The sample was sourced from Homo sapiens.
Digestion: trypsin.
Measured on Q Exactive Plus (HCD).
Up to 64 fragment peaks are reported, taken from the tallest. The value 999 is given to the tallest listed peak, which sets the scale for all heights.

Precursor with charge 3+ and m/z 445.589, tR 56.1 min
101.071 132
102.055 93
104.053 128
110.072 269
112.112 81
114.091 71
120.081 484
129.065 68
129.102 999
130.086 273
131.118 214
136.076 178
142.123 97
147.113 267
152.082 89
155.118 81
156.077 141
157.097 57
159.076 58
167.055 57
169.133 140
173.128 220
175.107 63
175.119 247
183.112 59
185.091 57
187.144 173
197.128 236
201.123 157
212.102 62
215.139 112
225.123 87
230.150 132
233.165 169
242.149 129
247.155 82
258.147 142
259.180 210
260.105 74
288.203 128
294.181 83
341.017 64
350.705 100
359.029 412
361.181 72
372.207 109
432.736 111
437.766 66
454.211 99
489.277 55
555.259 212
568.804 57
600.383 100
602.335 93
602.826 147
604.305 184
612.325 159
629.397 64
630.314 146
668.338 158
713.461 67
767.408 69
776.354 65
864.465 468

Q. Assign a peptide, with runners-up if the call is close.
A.
1. LQTKPVITC(+57.02)FK: 99%

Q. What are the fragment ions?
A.
y1+: 147.11
y2+: 294.18
y3+: 454.21
y4+: 555.26
y5+: 668.34
y6+: 767.41
y7+: 864.47
y7++: 432.74
b2+: 242.15
y1-H2O+: 129.10
y1-NH3+: 130.09
y10-H2O++: 602.34
y10-NH3++: 602.83
b2-NH3+: 225.12
immonium Q: 101.07
immonium F: 120.08